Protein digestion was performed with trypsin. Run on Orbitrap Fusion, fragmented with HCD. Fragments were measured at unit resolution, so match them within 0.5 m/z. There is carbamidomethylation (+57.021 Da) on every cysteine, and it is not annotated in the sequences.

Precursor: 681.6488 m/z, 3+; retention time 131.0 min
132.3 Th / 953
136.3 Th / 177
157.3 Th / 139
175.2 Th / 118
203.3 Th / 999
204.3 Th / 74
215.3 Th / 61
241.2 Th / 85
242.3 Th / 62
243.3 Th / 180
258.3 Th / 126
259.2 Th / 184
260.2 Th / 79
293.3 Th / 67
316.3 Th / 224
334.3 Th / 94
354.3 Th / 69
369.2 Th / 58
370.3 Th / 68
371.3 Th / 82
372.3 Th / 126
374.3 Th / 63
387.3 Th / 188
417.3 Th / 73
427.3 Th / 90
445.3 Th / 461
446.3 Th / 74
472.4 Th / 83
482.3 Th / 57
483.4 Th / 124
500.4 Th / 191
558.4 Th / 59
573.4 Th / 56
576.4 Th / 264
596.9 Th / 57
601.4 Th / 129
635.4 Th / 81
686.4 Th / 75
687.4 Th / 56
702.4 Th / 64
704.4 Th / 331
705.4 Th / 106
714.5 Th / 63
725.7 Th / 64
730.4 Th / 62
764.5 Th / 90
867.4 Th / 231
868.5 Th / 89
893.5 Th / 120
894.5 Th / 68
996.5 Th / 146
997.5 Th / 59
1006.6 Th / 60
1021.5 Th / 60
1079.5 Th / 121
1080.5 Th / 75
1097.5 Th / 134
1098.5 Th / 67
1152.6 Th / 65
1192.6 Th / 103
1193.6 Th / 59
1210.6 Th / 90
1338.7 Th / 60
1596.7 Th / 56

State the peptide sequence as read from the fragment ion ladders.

The precursor at m/z 681.6488 with charge 3+ has a neutral mass of 2041.925 Da.

y series read C-terminus first; origin at water plus a proton (19.018):
y1 132.3: +113.3 = L/I
y2 203.3: +71.0 = A
y3 334.3: +131.0 = M
What remains between the final y ion and the whole peptide (MH+)? 1708.6 = an unassigned stretch

b fragments, read from the N-terminus, starting with one proton (1.007):
b(n) 316.3: +315.3 = a gap consistent with E + W
b(n) 445.3: +129.0 = E
b(n) 704.4: +259.1 = a gap consistent with C(+57.02) + V, or K/Q + M
b(n) 867.4: +163.0 = Y
b(n) 996.5: +129.1 = E
b(n) 1097.5: +101.0 = T
b(n) 1210.6: +113.1 = L/I
b(n) 1338.7: +128.1 = K/Q
b(n) 1596.7: +258.0 = perhaps E + E

From b 1596.7, y 334.3 and the neutral mass: 112.9 = L/I

Sequence with mass gaps: [315.3 Da]E[259.1 Da]YETL(K/Q)[258.0 Da]LMAL. Mass does not tell L from I, so L stands for either.

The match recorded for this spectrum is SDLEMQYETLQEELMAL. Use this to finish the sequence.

SDL accounts for the 315.3 gap (calc. 315.143).
MQ accounts for the 259.1 gap (calc. 259.099).
EE accounts for the 258.0 gap (calc. 258.085).
Its calculated mass is 2041.922 Da, and the precursor gives 2041.925.

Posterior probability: 99%
Peaks accounted for: 132.3 [y1], 203.3 [y2], 334.3 [y3], 316.3 [b3], 445.3 [b4], 704.4 [b6], 867.4 [b7], 996.5 [b8], 1097.5 [b9], 1210.6 [b10], 1338.7 [b11], 1596.7 [b13], 427.3 [b4-H2O], 686.4 [b6-H2O], 1079.5 [b9-H2O], 1192.6 [b10-H2O], 596.9 [b10-H2O^2+], 175.2 [a2], 417.3 [a4], 576.4 [b5 or y5], 136.3 [immonium Y], 446.3 [b4 isotope], 868.5 [b7 isotope], 997.5 [b8 isotope], 1098.5 [b9 isotope]